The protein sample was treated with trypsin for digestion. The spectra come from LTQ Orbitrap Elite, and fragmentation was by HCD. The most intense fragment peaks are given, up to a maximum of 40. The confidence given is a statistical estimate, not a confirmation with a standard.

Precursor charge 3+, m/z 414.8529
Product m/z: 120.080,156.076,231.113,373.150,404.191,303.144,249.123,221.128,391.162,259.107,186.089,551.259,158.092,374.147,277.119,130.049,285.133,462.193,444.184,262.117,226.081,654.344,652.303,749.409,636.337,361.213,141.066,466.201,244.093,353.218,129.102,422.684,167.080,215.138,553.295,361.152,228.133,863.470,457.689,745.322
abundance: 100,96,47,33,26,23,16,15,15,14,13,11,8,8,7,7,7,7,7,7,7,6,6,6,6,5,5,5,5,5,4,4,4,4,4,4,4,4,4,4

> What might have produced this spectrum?
EFNAETFTFH
Confidence: 99%

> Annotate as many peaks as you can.
ion	m/z
y1	156.076
y2	303.144
y3	404.191
y4	551.259
y5	652.303
b2	277.119
b3	391.162
b4	462.193
y2-H2O	285.133
b2-H2O	259.107
b3-H2O	373.150
b4-H2O	444.184
a2	249.123
internal-FN	262.117
imm. F	120.080